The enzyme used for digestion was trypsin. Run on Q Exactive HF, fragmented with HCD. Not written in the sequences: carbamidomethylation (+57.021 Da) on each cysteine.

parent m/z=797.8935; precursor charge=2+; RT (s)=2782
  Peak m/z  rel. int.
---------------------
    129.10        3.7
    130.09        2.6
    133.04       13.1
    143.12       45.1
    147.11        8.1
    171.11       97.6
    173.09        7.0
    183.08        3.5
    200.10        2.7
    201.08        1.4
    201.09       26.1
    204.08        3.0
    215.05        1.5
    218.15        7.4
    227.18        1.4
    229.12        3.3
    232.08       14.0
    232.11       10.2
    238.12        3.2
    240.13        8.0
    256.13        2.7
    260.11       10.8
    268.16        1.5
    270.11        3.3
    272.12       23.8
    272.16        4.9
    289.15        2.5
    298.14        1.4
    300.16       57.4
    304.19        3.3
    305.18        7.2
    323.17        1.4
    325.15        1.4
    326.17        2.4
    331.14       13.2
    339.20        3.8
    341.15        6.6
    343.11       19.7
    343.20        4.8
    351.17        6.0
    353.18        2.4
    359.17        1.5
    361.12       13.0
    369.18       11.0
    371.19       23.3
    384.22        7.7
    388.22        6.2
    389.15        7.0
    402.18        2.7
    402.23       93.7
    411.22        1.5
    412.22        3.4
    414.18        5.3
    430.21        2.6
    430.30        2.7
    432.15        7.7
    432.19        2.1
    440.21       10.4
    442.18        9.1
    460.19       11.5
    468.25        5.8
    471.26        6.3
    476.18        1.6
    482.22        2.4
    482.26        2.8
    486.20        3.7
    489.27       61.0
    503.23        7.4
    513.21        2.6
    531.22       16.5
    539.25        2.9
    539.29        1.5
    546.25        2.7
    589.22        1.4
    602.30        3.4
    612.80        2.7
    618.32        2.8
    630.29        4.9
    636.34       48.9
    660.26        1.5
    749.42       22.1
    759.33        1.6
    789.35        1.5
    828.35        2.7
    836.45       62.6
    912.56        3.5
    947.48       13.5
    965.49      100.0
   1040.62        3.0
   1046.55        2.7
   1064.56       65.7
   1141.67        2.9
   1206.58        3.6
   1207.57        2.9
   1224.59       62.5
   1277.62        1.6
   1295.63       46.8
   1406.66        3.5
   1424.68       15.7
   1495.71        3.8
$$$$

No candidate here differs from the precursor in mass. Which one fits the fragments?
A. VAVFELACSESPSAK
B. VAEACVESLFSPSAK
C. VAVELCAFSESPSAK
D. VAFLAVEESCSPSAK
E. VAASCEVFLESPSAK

B, sequence VAEACVESLFSPSAK. Matched b and y ions by option: 8 for A, 21 for B, 8 for C, 9 for D and 8 for E.

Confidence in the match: confident, 99%
Annotation: 129.10 is y1-H2O, 130.09 is y1-NH3, 133.04 is imm(C(cam)), 143.12 is a2, 147.11 is y1, 171.11 is b2, 173.09 is internal AE-CO, 183.08 is internal AE-H2O, 201.09 is internal AE, 204.08 is internal AC-CO, 218.15 is y2, 229.12 is internal VE, 232.08 is internal AC, 232.11 is internal CV-CO, 238.12 is internal PSA-H2O, 256.13 is internal PSA, 260.11 is internal CV, 272.12 is internal AEA, 272.16 is a3, 300.16 is b3, 305.18 is y3, 331.14 is internal ACV, 343.11 is internal EAC-H2O, 343.20 is a4, 353.18 is b4-H2O, 361.12 is internal EAC, 371.19 is b4, 384.22 is y4-H2O, 389.15 is internal CVE, 402.23 is y4, 432.15 is internal AEAC, 460.19 is internal EACV, 471.26 is y5-H2O, 476.18 is internal CVES, 489.27 is y5, 503.23 is a5, 513.21 is b5-H2O, 531.22 is b5, 602.30 is a6, 612.80 is y11^2, 618.32 is y6-H2O, 630.29 is b6, 636.34 is y6, 749.42 is y7, 759.33 is b7, 828.35 is b8-H2O, 836.45 is y8, 947.48 is y9-H2O, 965.49 is y9, 1046.55 is y10-H2O, 1064.56 is y10, 1206.58 is y11-H2O, 1207.57 is y11-NH3, 1224.59 is y11, 1277.62 is y12-H2O, 1295.63 is y12, 1406.66 is y13-H2O, 1424.68 is y13, 1495.71 is y14